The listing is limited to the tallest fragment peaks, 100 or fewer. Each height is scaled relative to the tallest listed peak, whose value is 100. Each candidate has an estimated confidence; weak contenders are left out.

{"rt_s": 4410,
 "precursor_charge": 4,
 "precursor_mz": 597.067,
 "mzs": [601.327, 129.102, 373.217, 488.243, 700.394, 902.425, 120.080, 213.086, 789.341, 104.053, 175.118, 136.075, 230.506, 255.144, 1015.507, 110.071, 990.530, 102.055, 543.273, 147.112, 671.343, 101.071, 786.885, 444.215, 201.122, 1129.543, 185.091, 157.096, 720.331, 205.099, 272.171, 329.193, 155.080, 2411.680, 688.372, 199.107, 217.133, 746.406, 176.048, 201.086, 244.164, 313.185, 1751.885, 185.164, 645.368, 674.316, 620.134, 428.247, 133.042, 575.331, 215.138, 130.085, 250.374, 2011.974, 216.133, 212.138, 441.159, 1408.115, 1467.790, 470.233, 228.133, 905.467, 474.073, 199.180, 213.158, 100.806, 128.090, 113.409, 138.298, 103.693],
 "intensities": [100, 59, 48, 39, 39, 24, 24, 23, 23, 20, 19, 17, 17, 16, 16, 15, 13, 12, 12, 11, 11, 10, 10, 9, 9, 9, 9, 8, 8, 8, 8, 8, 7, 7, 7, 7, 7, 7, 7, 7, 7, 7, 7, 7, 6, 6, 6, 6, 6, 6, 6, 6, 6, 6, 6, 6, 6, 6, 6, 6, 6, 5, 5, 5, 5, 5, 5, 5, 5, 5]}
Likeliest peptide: KADLDMDLLNSKNNLVIDTPR
Reliability: near certain
Modifications: none; Calculated mass: 2384.2370 Da; Explained intensity: 50%; Cleavages seen: 14 of 20; Species: Homo sapiens; Measured neutral mass: 2384.239 Da; Order not fixed by the main ion series: K1-L4, S11-N14
Marked peaks:
y1 +R	175.118
y2 +P	272.171
y3 +T	373.217
y4 +D	488.243
y5 +I	601.327
y6 +V	700.394
b4	428.247
b5 +D	543.273
b6 +M	674.316
b7 +D	789.341
b8 +L	902.425
b9 +L	1015.507
b10 +N	1129.543
b14++	786.885
y2-NH3	255.144
y4-H2O	470.233
int(LV-CO)	185.164
int(TP)	199.107
int(LV)	213.158
int(SK)	216.133
int(LN)	228.133
int(NSKN)	444.215
immonium M	104.053

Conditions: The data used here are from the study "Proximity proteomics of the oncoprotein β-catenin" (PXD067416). The sample was taken from Homo sapiens. Proteolysis was carried out with trypsin. Fragment spectra were generated by HCD and measured on LTQ Orbitrap Velos.